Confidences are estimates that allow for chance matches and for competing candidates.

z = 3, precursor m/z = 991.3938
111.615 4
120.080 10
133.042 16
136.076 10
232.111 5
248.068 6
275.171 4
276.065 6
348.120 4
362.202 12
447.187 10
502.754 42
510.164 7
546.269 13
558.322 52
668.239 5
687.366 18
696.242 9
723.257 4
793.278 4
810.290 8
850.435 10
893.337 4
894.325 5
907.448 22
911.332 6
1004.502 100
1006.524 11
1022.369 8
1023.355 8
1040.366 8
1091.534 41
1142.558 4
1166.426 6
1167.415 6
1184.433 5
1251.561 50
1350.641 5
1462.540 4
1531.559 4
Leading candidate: FSDC[+57.0215]WNTEGSYDC[+57.0215]VC[+57.0215]SPGYEPVSGAK
Estimated confidence: high, 99%
Modifications: carbamidomethylation on C4, carbamidomethylation on C13 and carbamidomethylation on C15
Formula: C126H178N32O46S3
Mass error: -4.7 ppm
Explained intensity: 88%
Bond coverage: 16 of 25
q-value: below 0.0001
Order taken from the database: F1-C4, G9-S10, Y11-C13, P21-V22, G24-K26
Marked peaks:
* 275.171 = y3
* 362.202 = y4
* 558.322 = y6
* 687.366 = y7
* 850.435 = y8
* 907.448 = y9
* 1004.502 = y10
* 502.754 = y10^2
* 1091.534 = y11
* 546.269 = y11^2
* 1251.561 = y12
* 1350.641 = y13
* 510.164 = b4
* 696.242 = b5
* 810.290 = b6
* 911.332 = b7
* 1040.366 = b8
* 1184.433 = b10
* 1022.369 = b8-H2O
* 1023.355 = b8-NH3
* 1166.426 = b10-H2O
* 248.068 = internal C[+57.0215]S
* 276.065 = internal DC[+57.0215]
* 447.187 = internal PGYE
* 120.080 = immonium F
* 133.042 = immonium C(cam)
* 136.076 = immonium Y

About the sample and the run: The analysed material came from Homo sapiens. Sample details: material: colon biopsy tissue; clinical group: severe ulcerative colitis; treatment: none (no infliximab history). Protein digestion was performed with trypsin. The peptide ions were fragmented by HCD; the mass spectrometer was Orbitrap Exploris 480.